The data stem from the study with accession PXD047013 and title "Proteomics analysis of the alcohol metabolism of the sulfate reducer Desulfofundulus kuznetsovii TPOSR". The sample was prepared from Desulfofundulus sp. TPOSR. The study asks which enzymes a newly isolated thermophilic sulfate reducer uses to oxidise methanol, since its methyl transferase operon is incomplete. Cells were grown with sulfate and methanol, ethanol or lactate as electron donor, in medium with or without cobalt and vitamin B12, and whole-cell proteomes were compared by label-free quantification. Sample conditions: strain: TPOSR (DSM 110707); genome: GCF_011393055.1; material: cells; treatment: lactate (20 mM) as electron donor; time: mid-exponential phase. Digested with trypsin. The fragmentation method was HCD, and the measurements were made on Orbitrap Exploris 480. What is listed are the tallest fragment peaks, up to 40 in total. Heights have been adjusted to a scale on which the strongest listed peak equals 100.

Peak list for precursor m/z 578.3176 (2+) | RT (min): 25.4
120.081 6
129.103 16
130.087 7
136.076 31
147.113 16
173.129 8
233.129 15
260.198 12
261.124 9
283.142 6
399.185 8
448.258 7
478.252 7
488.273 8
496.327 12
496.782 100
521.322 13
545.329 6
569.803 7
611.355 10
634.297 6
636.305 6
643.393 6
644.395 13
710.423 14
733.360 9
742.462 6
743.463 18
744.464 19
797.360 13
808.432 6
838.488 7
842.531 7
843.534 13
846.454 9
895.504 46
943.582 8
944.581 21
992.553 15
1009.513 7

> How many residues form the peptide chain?
Residue count: 10.

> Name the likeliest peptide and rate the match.
YPGQVDHVLK
Reliability: 90%

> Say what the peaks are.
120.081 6 n/a
129.103 16 y1-H2O
130.087 7 y1-NH3
136.076 31 immonium Y
147.113 16 y1
173.129 8 n/a
233.129 15 a2
260.198 12 y2
261.124 9 b2
283.142 6 internal PGQ
399.185 8 b7++
448.258 7 y8++
478.252 7 n/a
488.273 8 y9-NH3++
496.327 12 y4
496.782 100 y9++
521.322 13 n/a
545.329 6 n/a
569.803 7 prec-NH3++
611.355 10 y5
634.297 6 internal PGQVDH
636.305 6 n/a
643.393 6 n/a
644.395 13 n/a
710.423 14 y6
733.360 9 n/a
742.462 6 n/a
743.463 18 n/a
744.464 19 n/a
797.360 13 b7
808.432 6 n/a
838.488 7 y7
842.531 7 n/a
843.534 13 n/a
846.454 9 n/a
895.504 46 y8
943.582 8 n/a
944.581 21 n/a
992.553 15 y9
1009.513 7 b9

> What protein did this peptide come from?
Phenylacetate-coenzyme A ligase (SAMN02745219_00225, A0A1M6APC6, Desulfofundulus thermosubterraneus), residues 340 to 349.

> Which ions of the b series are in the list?
b2, b7 and b9.